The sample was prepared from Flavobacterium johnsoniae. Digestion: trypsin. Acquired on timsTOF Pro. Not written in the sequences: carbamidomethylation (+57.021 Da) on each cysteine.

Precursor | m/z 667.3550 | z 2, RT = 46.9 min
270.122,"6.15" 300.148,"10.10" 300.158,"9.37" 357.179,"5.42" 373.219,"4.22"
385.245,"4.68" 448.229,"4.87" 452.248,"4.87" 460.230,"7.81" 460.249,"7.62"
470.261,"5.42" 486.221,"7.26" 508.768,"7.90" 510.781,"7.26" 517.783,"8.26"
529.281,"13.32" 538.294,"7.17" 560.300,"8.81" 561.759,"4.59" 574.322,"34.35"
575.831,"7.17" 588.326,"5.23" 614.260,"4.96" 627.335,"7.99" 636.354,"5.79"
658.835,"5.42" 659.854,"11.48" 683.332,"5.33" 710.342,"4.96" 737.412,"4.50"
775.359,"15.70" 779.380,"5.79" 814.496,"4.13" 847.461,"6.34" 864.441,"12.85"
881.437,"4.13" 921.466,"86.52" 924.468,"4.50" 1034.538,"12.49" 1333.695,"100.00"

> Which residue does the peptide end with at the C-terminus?
The residue is lysine (K).

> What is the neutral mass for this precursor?
1332.695 Da, calculated as (m/z − 1.00728) × 2.

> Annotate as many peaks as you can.
y4 (460.25), y5 +K (588.33), y7 +EF (864.44), y8 +G (921.47), y9 +L (1034.54), y9²⁺ (517.78), y10²⁺ +L (574.32), b3 +GEL (300.16), b5 +LG (470.26), y9-H2O²⁺ (508.77), b5-H2O (452.25), precursor-NH3²⁺ (658.84), precursor (1333.70)

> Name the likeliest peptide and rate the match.
1. GELLGEFKPTDK [0.99]

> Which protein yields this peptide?
Topoisomerase-4 subunit A (SAMN05444388_105220, A0A1M5P390), residues 725 to 736.

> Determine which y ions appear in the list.
y4, y5, y7, y8, y9 and y10.

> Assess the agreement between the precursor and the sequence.
Computed m/z 667.3535, giving +2.2 ppm error.

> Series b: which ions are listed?
b3 and b5.